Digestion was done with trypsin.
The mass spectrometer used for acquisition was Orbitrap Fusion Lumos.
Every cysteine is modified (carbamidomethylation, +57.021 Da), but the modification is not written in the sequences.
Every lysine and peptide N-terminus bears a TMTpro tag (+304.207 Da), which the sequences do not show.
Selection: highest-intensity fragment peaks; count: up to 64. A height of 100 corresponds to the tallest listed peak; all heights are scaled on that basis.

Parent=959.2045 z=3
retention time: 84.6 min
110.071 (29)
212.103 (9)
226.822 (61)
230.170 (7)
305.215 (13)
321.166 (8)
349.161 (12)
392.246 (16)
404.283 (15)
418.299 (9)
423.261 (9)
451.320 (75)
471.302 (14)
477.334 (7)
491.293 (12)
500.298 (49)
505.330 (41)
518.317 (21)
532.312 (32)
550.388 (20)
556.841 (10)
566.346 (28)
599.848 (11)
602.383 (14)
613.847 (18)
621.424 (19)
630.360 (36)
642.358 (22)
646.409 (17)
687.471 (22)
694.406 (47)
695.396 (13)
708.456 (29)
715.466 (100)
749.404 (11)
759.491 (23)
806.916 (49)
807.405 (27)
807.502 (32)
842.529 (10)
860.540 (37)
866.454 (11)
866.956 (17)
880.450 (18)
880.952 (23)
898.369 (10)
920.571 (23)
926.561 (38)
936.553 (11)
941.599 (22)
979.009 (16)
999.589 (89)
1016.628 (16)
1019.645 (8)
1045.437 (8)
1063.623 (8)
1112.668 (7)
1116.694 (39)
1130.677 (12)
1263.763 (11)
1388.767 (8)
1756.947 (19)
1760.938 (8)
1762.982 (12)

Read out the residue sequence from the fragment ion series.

Precursor m/z 959.2045, charge 3+, neutral mass 2874.592 Da.

Reading the y ions from the C-terminus, with water plus a proton (19.018) as the start:
y1 451.320: +432.302 = K(+304.21)
y2 566.346: +115.026 = D
y3 694.406: +128.060 = Q
y5 920.571: +226.165 = tentatively L/I + L/I
y6 1019.645: +99.074 = V
y7 1116.694: +97.049 = P
y8 1263.763: +147.069 = F
The last y ion falls 1611.84 short of MH+, which corresponds to a gap, not read here

The b-ion series, read from the N-terminus, with a start of 1.007 (one proton):
b1 392.246: +391.239 = S with the terminal +304.21
b2 505.330: +113.084 = L/I
b3 602.383: +97.053 = P
b4 715.466: +113.083 = L/I
b6 926.561: +211.095 = a gap that could be N + P
b7 1063.623: +137.062 = H

The complement of y 1263.763 lies 549.22 from b 1063.623: a gap, not read here

That gives SLPL[gap 211.095]H[gap 549.22]FPV[gap 226.165]QDK; these steps do not settle the rest. L = Leu or Ile.

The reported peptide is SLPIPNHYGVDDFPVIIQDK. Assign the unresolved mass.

211.095 Da is PN, whose residues add up to 211.096.
549.22 Da is YGVDD, whose residues add up to 549.207.
226.165 Da is II, whose residues add up to 226.168.
The whole peptide comes to 2874.578 Da, against 2874.592 measured.

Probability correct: 90%
Assigned peaks:
- 451.32: y1
- 566.35: y2
- 694.41: y3
- 920.57: y5
- 1019.65: y6
- 1116.69: y7
- 1263.76: y8
- 392.25: b1
- 505.33: b2
- 602.38: b3
- 715.47: b4
- 926.56: b6
- 1063.62: b7
- 532.31: b7^2
- 613.85: b8^2
- 642.36: b9^2
- 749.40: b11^2
- 806.92: b12^2
- 880.45: b13^2
- 477.33: a2
- 687.47: a4
- 212.10: PN internal
- 349.16: PNH internal
- 110.07: imm. H
- 305.22: whole tag
- 880.95: b13^2 13C